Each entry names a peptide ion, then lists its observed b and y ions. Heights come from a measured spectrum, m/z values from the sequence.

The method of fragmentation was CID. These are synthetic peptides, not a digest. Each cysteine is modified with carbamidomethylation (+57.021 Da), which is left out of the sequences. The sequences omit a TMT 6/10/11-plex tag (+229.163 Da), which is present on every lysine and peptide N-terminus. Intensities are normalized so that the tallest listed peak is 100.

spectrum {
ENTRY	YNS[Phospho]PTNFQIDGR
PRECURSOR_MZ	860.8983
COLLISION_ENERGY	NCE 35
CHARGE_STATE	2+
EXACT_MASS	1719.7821
m/z | Relative intensity | ion
:--- | :--- | :---
347.167 | 3 | y3
393.234 | 11 | b1
460.251 | 5 | y4
475.738 | 2 | y8++
507.276 | 10 | b2
588.310 | 8 | y5
664.785 | 1 | y11++
674.275 | 7 | b3
735.378 | 39 | y6
771.328 | 20 | b4
849.421 | 6 | y7
872.375 | 2 | b5
950.469 | 2 | y8
986.418 | 8 | b6
1047.522 | 100 | y9
1133.487 | 4 | b7
1214.520 | 2 | y10
1261.545 | 3 | b8
1328.563 | 5 | y11
1374.629 | 4 | b9
1489.656 | 19 | b10
1546.678 | 2 | b11
}

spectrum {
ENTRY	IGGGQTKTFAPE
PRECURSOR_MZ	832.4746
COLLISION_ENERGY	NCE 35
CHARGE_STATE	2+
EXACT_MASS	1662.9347
m/z | Relative intensity | ion
:--- | :--- | :---
245.113 | 1 | y2
316.150 | 1 | y3
343.254 | 5 | b1
400.276 | 1 | b2
457.297 | 1 | b3
514.319 | 2 | b4
550.845 | 6 | b7++
601.369 | 13 | b8++
632.840 | 1 | y10++
642.377 | 2 | b5
661.351 | 13 | y11++
674.903 | 41 | b9++
710.422 | 100 | b10++
743.425 | 3 | b6
758.948 | 13 | b11++
921.524 | 2 | y6
1022.572 | 1 | y7
1264.673 | 2 | y10
1321.695 | 4 | y11
1348.799 | 1 | b9
1419.836 | 2 | b10
}

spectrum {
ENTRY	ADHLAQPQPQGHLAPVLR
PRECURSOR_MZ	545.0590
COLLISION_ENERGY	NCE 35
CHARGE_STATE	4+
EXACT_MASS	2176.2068
m/z | Relative intensity | ion
:--- | :--- | :---
277.150 | 12 | b3++
333.692 | 24 | b4++
369.211 | 25 | b5++
403.256 | 3 | y7++
416.234 | 9 | b2
431.767 | 3 | y8++
433.240 | 33 | b6++
438.254 | 12 | y12+++
481.766 | 1 | b7++
484.324 | 12 | y4
495.796 | 1 | y9++
503.930 | 11 | b12+++
504.620 | 2 | y14+++
553.293 | 30 | b3
555.361 | 15 | y5
565.304 | 7 | b14+++
588.001 | 2 | y16+++
630.678 | 1 | b16+++
656.878 | 100 | y12++
658.351 | 13 | b10++
666.377 | 4 | b4
668.445 | 11 | y6
686.862 | 4 | b11++
720.907 | 5 | y13++
737.414 | 9 | b5
755.392 | 3 | b12++
756.426 | 33 | y14++
805.504 | 2 | y7
812.968 | 2 | y15++
847.452 | 1 | b14++
862.526 | 5 | y8
865.473 | 7 | b6
1087.637 | 9 | y10
}

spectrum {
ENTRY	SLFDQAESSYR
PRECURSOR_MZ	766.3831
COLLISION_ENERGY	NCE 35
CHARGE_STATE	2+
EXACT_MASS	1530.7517
m/z | Relative intensity | ion
:--- | :--- | :---
317.202 | 9 | b1
321.148 | 3 | y5++
338.182 | 2 | y2
425.214 | 1 | y3
430.286 | 12 | b2
512.246 | 29 | y4
577.355 | 12 | b3
641.289 | 3 | y5
692.382 | 100 | b4
712.326 | 7 | y6
820.440 | 14 | b5
840.385 | 76 | y7
891.477 | 12 | b6
955.412 | 12 | y8
1020.520 | 30 | b7
1102.480 | 16 | y9
1107.552 | 6 | b8
1194.584 | 4 | b9
1215.564 | 10 | y10
1357.647 | 4 | b10
}